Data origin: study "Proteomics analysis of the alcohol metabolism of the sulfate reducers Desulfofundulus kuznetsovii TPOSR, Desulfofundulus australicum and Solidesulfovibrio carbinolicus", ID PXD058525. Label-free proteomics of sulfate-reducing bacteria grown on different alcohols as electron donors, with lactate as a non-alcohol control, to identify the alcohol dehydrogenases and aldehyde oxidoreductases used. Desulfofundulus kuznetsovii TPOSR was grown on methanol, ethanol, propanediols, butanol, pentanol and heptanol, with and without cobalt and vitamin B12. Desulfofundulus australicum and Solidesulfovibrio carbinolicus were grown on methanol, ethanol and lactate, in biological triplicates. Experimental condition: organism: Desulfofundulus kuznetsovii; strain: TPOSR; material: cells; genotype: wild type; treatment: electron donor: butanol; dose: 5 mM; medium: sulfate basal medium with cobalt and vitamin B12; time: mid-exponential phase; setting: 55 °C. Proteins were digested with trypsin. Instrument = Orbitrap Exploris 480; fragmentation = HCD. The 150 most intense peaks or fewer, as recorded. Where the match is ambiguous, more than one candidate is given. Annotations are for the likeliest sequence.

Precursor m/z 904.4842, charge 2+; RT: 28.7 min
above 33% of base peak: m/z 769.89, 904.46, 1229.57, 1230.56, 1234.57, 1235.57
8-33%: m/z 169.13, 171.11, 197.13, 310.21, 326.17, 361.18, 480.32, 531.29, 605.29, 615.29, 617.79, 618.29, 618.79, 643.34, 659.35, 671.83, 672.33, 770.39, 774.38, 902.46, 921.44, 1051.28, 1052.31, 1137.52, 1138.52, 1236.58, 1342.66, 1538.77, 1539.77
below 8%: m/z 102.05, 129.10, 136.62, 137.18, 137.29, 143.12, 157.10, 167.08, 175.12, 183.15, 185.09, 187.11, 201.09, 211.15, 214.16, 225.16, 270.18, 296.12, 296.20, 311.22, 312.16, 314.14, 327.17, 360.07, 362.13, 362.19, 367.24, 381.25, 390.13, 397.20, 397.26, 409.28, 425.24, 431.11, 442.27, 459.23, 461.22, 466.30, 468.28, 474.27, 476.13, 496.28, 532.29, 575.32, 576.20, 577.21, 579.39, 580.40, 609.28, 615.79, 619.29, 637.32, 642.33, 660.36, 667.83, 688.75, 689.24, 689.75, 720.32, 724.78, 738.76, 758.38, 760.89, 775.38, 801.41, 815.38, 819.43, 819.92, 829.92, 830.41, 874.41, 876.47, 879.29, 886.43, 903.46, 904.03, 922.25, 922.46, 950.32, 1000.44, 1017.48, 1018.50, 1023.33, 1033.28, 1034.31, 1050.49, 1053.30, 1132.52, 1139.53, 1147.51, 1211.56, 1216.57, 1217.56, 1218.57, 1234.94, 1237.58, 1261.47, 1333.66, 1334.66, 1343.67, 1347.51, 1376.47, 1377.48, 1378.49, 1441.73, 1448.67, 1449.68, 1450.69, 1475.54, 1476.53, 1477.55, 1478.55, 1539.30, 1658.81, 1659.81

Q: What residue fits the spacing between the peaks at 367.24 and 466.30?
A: Taking the difference yields 99.06, in agreement with valine (V), residue mass 99.07.

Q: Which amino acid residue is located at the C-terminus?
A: Residue: arginine (R).

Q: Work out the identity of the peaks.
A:
175.12,y_1 +R
361.18,y_3 +AD
474.27,y_4 +L
575.32,y_5 +T
801.41,y_7 +PE
902.46,y_8 +T
1017.48,y_9 +D
1132.52,y_10 +D
1229.57,y_11 +P
615.29,y_11++
1342.66,y_12 +L
671.83,y_12++
1441.73,y_13 +V
1538.77,y_14 +P
769.89,y_14++
819.43,y_15++ +V
171.11,b_2 +AV
270.18,b_3 +V
367.24,b_4 +P
466.30,b_5 +V
579.39,b_6 +L
1211.56,y_11-H2O
760.89,y_14-H2O++
143.12,a_2
296.12,internal DTP-H2O
296.20,internal VVP
310.21,internal PVL
314.14,internal DTP
326.17,internal LPD
409.28,internal VPVL
425.24,internal VLPD
637.32,internal PVLPDD
102.05,imm E
311.22,internal PVL isotope
327.17,internal LPD isotope
362.19,y_3 isotope
615.79,y_11++ isotope
672.33,y_12++ isotope
770.39,y_14++ isotope
1230.56,y_11 isotope
1343.67,y_12 isotope
1539.77,y_14 isotope

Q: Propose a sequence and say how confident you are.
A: AVVPVLPDDTPETLADR
Confidence in the match: 90%